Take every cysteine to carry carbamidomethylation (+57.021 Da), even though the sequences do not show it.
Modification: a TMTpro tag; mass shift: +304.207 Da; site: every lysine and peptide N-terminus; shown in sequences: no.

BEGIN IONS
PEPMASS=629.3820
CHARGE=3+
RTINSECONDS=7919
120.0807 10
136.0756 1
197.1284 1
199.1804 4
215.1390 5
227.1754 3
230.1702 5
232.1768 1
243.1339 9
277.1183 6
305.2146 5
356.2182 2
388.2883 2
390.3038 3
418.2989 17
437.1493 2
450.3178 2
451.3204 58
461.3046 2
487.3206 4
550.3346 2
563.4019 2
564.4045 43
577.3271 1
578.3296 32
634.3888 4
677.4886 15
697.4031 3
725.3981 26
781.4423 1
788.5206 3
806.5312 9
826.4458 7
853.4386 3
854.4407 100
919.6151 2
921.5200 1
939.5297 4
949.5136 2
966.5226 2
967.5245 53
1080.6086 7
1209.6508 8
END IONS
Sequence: ICFELLELLK (almost certain, 99%)
Mods: only the fixed ones
Chemical formula: C76[13C]14H150N14[15N]4O22S
Precursor error: -0.1 ppm
Explained intensity: 93%
From protein: Splicing factor 3B subunit 1 (Sf3b1, Q99NB9)
Position in protein: 1058-1067
Taxon: Mus musculus
Precursor neutral mass: 1885.124 Da
Peak identities:
120.0807 → immonium F
199.1804 → internal-LL-CO
215.1390 → internal-EL-CO
227.1754 → internal-LL
243.1339 → internal-EL
277.1183 → internal-FE
305.2146 → tag ion
356.2182 → internal-ELL
390.3038 → a1+
418.2989 → b1+
437.1493 → internal-CFE
451.3204 → y1+
550.3346 → a2+
564.4045 → y2+
578.3296 → b2+
677.4886 → y3+
697.4031 → a3+
725.3981 → b3+
788.5206 → y4-H2O+
806.5312 → y4+
826.4458 → a4+
854.4407 → b4+
919.6151 → y5+
939.5297 → a5+
949.5136 → b5-H2O+
967.5245 → b5+
1080.6086 → b6+
1209.6508 → b7+

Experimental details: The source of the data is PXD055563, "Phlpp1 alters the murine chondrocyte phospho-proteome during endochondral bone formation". Sample origin: Mus musculus. Sample details: material: chondrocytes; extract: total protein (unenriched); fraction: 08. Proteins were cut into peptides with trypsin. Instrument used: Orbitrap Fusion Lumos.